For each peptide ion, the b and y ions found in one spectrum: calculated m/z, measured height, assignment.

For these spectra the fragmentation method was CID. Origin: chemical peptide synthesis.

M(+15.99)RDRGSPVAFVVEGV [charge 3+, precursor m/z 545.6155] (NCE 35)
175.108 <9> [y2+] | 210.089 <1> [b3++] | 288.140 <1> [b4++] | 304.144 <12> [b2+] | 304.150 <12> [y3+] |
360.166 <1> [b6++] | 403.219 <7> [y4+] | 408.693 <1> [b7++] | 419.171 <1> [b3+] | 458.227 <4> [b8++] |
493.745 <5> [b9++] | 502.287 <10> [y5+] | 567.280 <31> [b10++] | 575.272 <1> [b4+] | 616.814 <35> [b11++] |
632.293 <1> [b5+] | 649.356 <1> [y6+] | 666.348 <68> [b12++] | 666.351 <68> [y13++] | 719.325 <1> [b6+] |
720.393 <1> [y7+] | 730.869 <100> [b13++] | 744.402 <1> [y14++] | 759.380 <77> [b14++] | 816.378 <1> [b7+] |
819.461 <1> [y8+] | 915.447 <1> [b8+] | 916.514 <1> [y9+] | 986.484 <1> [b9+] | 1003.546 <1> [y10+]

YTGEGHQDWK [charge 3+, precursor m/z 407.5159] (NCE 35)
147.113 <2> [y1+] | 167.100 <1> [y2++] | 265.118 <23> [b2+] | 288.642 <1> [y4++] | 323.135 <27> [b6++] |
333.192 <28> [y2+] | 357.172 <1> [y5++] | 385.683 <15> [y6++] | 444.678 <21> [b8++] | 448.219 <3> [y3+] |
450.204 <1> [y7++] | 451.182 <5> [b4+] | 478.715 <100> [y8++] | 529.239 <35> [y9++] | 576.278 <3> [y4+] |
645.263 <2> [b6+] | 713.337 <1> [y5+] | 770.358 <1> [y6+] | 888.348 <1> [b8+]

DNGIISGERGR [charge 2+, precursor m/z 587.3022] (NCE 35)
175.119 <1> [y1+] | 230.077 <2> [b2+] | 232.140 <2> [y2+] | 287.099 <4> [b3+] | 331.172 <1> [y6++] |
388.242 <7> [y3+] | 400.183 <2> [b4+] | 444.257 <1> [y8++] | 472.767 <4> [y9++] | 500.246 <1> [b10++] |
513.267 <1> [b5+] | 517.284 <1> [y4+] | 529.789 <100> [y10++] | 574.306 <1> [y5+] | 600.299 <1> [b6+] |
657.320 <1> [b7+] | 661.338 <2> [y6+] | 774.422 <3> [y7+] | 786.363 <1> [b8+] | 887.506 <1> [y8+] |
942.464 <1> [b9+] | 944.527 <1> [y9+] | 999.485 <1> [b10+]

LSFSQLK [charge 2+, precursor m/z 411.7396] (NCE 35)
147.113 <2> [y1+] | 201.123 <31> [b2+] | 260.197 <2> [y2+] | 311.682 <4> [y5++] | 348.192 <1> [b3+] |
355.198 <1> [y6++] | 388.255 <2> [y3+] | 435.224 <1> [b4+] | 475.287 <13> [y4+] | 563.282 <1> [b5+] |
622.356 <100> [y5+] | 676.366 <2> [b6+] | 709.388 <23> [y6+]

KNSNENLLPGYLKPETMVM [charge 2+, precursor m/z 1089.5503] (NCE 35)
330.177 <1> [b3+] | 444.220 <1> [b4+] | 481.215 <1> [y4+] | 556.280 <1> [y9++] | 573.263 <2> [b5+] |
584.791 <1> [y10++] | 610.258 <1> [y5+] | 615.809 <1> [b11++] | 633.317 <1> [y11++] | 672.351 <2> [b12++] |
687.306 <3> [b6+] | 689.859 <1> [y12++] | 707.310 <16> [y6+] | 736.399 <1> [b13++] | 746.401 <1> [y13++] |
800.390 <8> [b7+] | 803.423 <1> [y14++] | 835.405 <13> [y7+] | 849.446 <4> [b15++] | 899.970 <2> [b16++] |
913.474 <73> [b8+] | 948.489 <7> [y8+] | 965.491 <9> [b17++] | 968.481 <1> [y17++] | 1010.527 <4> [b9+] |
1015.025 <25> [b18++] | 1025.503 <5> [y18++] | 1067.548 <4> [b10+] | 1111.553 <2> [y9+] | 1168.574 <3> [y10+] |
1230.611 <9> [b11+] | 1265.627 <100> [y11+] | 1343.695 <16> [b12+] | 1378.711 <12> [y12+] | 1471.790 <28> [b13+] |
1491.795 <4> [y13+] | 1568.843 <1> [b14+] | 1605.838 <4> [y14+] | 1697.886 <1> [b15+] | 1734.880 <1> [y15+] |
1798.933 <1> [b16+] | 1848.923 <1> [y16+] | 1929.974 <1> [b17+] | 1935.955 <2> [y17+]

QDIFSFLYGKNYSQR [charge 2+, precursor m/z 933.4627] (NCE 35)
303.178 <3> [y2+] | 357.177 <10> [b3+] | 390.210 <7> [y3+] | 504.245 <6> [b4+] | 508.251 <2> [y8++] |
553.273 <23> [y4+] | 564.793 <10> [y9++] | 591.277 <11> [b5+] | 600.308 <11> [b10++] | 638.328 <12> [y10++] |
657.330 <11> [b11++] | 667.316 <46> [y5+] | 681.844 <10> [y11++] | 738.346 <10> [b6+] | 782.378 <6> [b13++] |
795.411 <25> [y6+] | 811.920 <26> [y13++] | 846.407 <13> [b14++] | 851.430 <14> [b7+] | 852.432 <100> [y7+] |
869.433 <41> [y14++] | 1014.493 <3> [b8+] | 1015.496 <60> [y8+] | 1071.515 <17> [b9+] | 1128.580 <31> [y9+] |
1199.609 <2> [b10+] | 1275.648 <16> [y10+] | 1313.652 <5> [b11+] | 1362.680 <14> [y11+] | 1509.749 <8> [y12+] |
1563.748 <2> [b13+] | 1622.833 <4> [y13+]